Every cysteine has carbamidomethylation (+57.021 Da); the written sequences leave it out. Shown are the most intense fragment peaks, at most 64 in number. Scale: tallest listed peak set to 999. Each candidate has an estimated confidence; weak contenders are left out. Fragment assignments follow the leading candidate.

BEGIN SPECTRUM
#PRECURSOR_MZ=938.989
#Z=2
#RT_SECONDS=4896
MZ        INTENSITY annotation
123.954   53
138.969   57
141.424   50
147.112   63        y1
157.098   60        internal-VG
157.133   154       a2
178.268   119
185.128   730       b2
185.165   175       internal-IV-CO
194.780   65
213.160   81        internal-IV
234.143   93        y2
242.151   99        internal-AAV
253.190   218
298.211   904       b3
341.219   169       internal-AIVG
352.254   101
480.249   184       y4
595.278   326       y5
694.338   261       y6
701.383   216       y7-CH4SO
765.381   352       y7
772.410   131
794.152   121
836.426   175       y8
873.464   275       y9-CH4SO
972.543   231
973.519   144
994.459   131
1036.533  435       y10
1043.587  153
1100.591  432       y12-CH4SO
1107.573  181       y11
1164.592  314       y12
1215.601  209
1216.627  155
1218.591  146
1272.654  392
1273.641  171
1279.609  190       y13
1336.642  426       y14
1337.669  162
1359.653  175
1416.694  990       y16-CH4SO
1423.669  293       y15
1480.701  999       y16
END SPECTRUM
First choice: IAIVGSGN[+0.9840]GAVTAAVDM[+15.9949]VSK
Estimated confidence: firm, 99%
Competing matches: none close
Elemental formula: C79H137N21O29S
Share of listed intensity explained: 74%
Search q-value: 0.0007

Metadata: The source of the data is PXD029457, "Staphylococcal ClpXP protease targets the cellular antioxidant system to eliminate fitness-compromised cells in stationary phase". Biological source: Staphylococcus aureus. Peptides were produced with trypsin as the protease. The instrument used was Orbitrap Fusion Lumos.